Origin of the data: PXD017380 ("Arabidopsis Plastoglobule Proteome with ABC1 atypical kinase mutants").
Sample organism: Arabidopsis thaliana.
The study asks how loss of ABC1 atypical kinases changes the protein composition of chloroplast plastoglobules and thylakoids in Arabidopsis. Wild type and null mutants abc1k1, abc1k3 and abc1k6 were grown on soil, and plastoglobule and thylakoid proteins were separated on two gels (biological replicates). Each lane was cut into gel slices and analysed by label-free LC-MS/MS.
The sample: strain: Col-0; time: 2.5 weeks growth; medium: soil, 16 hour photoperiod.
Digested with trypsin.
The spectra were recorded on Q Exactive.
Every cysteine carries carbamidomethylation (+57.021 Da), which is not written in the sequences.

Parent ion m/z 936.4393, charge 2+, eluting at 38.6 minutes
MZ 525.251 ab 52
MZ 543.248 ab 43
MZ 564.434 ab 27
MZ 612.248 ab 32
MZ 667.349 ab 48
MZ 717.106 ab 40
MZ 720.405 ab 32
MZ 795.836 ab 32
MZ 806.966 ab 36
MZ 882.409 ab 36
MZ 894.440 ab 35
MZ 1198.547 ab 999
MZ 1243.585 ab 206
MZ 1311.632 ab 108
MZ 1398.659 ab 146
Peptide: SADSLSIPYESMLSSER
Estimated confidence: low
Observed mass: 1870.864 Da
Marked peaks: y10 = 1198.547, y11 = 1311.632, y12 = 1398.659, b6-H2O = 543.248